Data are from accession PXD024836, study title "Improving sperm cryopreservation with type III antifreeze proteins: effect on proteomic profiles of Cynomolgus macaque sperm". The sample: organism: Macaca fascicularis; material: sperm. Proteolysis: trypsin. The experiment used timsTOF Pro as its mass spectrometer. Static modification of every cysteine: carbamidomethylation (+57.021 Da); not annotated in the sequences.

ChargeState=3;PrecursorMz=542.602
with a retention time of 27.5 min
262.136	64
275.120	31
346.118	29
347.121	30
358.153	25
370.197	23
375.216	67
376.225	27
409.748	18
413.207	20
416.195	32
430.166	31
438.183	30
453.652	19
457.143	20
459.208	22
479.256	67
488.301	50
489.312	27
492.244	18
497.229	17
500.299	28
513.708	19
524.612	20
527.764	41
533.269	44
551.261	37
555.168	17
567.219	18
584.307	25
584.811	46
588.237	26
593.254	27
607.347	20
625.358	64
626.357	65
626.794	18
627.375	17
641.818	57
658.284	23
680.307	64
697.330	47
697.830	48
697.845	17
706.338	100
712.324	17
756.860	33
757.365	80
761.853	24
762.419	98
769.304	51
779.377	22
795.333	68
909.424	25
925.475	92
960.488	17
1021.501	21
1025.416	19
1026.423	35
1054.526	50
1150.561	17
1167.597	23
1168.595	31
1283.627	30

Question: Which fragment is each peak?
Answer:
  262.136 y2
  346.118 internal-TED
  375.216 y3
  430.166 internal-EYH
  438.183 internal-YHH
  459.208 b4
  479.256 internal-HLLD
  488.301 y4
  527.764 y8²⁺
  584.307 y9²⁺
  607.347 y5-H2O
  625.358 y5
  641.818 y10²⁺
  697.330 y11-H2O²⁺
  697.830 y11-NH3²⁺
  706.338 y11²⁺
  756.860 y12²⁺
  762.419 y6
  925.475 y7
  1054.526 y8
  1150.561 y9-NH3
  1167.597 y9
  1168.595 y9 M+1

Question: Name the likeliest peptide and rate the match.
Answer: LTEDLEYHHLLDK
Certainty: 99%